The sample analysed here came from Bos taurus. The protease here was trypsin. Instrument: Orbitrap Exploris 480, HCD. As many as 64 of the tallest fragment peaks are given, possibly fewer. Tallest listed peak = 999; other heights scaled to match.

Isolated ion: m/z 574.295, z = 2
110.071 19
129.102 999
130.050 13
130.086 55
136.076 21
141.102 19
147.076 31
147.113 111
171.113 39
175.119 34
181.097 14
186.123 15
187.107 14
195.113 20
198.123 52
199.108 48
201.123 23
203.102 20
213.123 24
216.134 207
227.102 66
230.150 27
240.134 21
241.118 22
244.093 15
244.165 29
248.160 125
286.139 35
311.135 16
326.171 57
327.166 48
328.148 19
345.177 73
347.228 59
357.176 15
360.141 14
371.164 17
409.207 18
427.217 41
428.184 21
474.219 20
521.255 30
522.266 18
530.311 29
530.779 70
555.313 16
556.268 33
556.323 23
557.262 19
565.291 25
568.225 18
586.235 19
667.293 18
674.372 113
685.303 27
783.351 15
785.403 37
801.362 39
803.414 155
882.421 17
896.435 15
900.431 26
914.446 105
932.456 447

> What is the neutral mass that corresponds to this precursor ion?
The m/z less the proton mass (1.00728), all multiplied by 2, is 1146.575 Da.

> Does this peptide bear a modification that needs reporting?
Negative.

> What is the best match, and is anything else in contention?
- SKEETPEVTK [99%]

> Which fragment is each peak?
- y_1-H2O, 129.102
- y_1-NH3, 130.086
- y_1, 147.113
- b_2-H2O, 198.123
- b_2-NH3, 199.108
- internal-VT, 201.123
- b_2, 216.134
- internal-PE, 227.102
- y_2-H2O, 230.150
- y_2, 248.160
- internal-PEV, 326.171
- b_3-H2O, 327.166
- b_3-NH3, 328.148
- b_3, 345.177
- y_3, 347.228
- internal-EET, 360.141
- internal-TPEV, 427.217
- b_4, 474.219
- y_9-NH3(2+), 522.266
- y_9(2+), 530.779
- y_5-H2O, 555.313
- p-H2O(2+), 565.291
- y_6, 674.372
- b_7-H2O, 783.351
- y_7-H2O, 785.403
- b_7, 801.362
- y_7, 803.414
- b_8-H2O, 882.421
- b_8, 900.431
- y_8-H2O, 914.446
- y_8, 932.456

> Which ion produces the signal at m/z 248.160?
m/z: 248.160 | Ion: y_2 | Description: the last 2 residues (TK), charge 1+

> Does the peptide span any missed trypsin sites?
1 missed, following K2.

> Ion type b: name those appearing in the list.
b2, b3, b4, b7 and b8.